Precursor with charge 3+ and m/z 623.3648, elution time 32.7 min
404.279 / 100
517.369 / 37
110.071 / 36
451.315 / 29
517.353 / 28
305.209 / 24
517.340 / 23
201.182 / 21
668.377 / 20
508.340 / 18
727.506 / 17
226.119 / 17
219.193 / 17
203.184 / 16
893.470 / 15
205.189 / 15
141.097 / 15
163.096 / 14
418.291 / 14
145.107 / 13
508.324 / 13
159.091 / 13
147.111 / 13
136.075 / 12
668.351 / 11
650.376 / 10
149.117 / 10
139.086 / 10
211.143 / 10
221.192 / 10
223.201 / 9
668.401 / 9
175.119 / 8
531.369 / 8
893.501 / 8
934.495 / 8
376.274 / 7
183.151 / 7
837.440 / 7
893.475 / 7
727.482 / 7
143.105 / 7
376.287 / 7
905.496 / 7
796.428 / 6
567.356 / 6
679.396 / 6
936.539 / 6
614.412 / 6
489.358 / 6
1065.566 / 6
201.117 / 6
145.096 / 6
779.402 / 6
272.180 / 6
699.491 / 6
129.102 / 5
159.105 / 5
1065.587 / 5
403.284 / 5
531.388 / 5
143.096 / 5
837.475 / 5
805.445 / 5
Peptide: [iTRAQ8plex]-VIPLFTPQC[Carbamidomethyl]GK[iTRAQ8plex]
Match probability: 99%
Modifications: an iTRAQ 8-plex tag on the N-terminus, carbamidomethylation on C9 and an iTRAQ 8-plex tag on K11
Chemical formula: C72[13C]14H142N20[15N]2O21S
Calculated monoisotopic mass: 1867.0851 Da
Share of listed intensity explained: 31%
Cleavages seen: 9 of 10
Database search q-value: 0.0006
From protein: alcohol dehydrogenase (ADH1C, A0ABI7ZWV5)
Position in protein: 90-100
Observed mass: 1867.073 Da
Explained peaks: 376.287 = a1, 404.279 = b1, 451.315 = y1, 508.340 = y2, 517.369 = b2, 614.412 = b3, 668.377 = y3, 727.506 = b4, 779.402 = y4-NH3, 796.428 = y4, 893.475 = y5

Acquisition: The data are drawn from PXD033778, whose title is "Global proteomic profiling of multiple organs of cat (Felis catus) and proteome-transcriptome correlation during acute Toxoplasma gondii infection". Taxon: Felis catus. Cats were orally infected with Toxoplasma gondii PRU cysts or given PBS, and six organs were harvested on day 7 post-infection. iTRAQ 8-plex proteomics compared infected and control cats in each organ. Sample details: time: 7 days post-infection. The sample was digested using trypsin. Source instrument: TripleTOF 5600.